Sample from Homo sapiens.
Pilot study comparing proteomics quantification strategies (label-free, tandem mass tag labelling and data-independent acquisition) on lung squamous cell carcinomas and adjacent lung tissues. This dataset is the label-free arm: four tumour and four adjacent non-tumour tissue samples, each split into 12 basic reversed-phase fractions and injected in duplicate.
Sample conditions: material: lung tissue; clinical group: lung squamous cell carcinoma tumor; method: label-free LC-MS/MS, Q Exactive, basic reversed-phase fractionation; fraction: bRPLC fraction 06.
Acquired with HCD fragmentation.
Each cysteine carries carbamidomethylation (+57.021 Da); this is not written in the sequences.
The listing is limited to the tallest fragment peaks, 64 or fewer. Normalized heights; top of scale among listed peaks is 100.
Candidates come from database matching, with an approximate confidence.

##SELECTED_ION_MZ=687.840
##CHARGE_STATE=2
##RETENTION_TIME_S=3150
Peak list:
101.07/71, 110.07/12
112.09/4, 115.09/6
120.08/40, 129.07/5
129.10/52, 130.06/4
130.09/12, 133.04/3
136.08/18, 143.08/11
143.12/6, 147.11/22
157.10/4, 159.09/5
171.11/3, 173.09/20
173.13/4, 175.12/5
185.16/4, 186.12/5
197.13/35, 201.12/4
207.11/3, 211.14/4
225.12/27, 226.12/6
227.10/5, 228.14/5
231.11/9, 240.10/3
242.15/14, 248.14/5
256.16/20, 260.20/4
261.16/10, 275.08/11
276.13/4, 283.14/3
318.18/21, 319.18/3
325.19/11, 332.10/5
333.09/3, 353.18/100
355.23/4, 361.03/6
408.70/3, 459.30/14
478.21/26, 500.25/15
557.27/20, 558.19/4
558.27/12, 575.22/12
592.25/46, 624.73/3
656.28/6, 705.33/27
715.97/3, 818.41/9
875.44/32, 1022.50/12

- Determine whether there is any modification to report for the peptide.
  Yes. Mods: cyclisation to pyroglutamate on the N-terminus.

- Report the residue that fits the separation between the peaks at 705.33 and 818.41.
  Gap: 113.08 | Match: leucine or isoleucine (L/I) | Residue mass: 113.08

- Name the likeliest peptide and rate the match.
  * [Gln->pyro-Glu]-QIQFGLINCGNK	90%

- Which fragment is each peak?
  immonium Q (101.07), immonium F (120.08), y1-H2O (129.10), y1-NH3 (130.09), immonium C(cam) (133.04), int. GL-CO (143.12), y1 (147.11), int. GL (171.11), a2 (197.13), b2-H2O (207.11), b2 (225.12), int. IN (228.14), int. IQ (242.15), int. QF-CO (248.14), y2 (261.16), int. NC (275.08), int. QF (276.13), y3 (318.18), a3 (325.19), int. NCG (332.10), b3 (353.18), y4 (478.21), b4 (500.25), b5 (557.27), y5-NH3 (575.22), y5 (592.25), y6 (705.33), y7 (818.41), y8 (875.44), y9 (1022.50)

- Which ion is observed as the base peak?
  At m/z 353.18: b3, corresponding to the first 3 residues (QIQ), charge 1+.

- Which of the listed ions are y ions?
  y1, y2, y3, y4, y5, y6, y7, y8 and y9.